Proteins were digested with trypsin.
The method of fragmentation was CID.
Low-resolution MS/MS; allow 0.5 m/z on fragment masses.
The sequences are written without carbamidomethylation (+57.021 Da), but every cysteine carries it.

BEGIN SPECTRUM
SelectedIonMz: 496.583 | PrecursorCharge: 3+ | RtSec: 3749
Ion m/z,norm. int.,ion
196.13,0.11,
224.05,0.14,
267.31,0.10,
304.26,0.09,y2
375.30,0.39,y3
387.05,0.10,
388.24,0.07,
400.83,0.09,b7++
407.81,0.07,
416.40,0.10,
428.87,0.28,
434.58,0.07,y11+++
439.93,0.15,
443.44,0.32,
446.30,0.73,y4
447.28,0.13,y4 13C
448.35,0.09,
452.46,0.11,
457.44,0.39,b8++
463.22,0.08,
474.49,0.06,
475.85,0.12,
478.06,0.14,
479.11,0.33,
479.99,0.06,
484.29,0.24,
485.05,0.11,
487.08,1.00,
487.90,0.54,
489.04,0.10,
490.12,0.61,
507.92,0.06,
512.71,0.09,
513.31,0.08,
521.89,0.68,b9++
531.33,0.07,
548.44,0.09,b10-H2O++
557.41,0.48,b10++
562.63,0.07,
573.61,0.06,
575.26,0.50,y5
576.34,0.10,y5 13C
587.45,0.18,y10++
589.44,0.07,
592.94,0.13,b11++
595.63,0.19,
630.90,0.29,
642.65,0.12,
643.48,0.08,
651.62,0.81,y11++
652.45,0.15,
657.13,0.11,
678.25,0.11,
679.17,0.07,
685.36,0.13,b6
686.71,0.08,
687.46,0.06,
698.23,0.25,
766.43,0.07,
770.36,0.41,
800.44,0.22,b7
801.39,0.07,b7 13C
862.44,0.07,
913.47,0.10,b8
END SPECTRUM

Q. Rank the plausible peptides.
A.
1) DAQKLEDLEAAER | very strong

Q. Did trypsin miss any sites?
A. 1: after K4.

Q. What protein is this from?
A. Caseinolytic peptidase B-like protein (A0A8W8KT93), residues 441 to 453 (not unique: other genes encoding it, 2).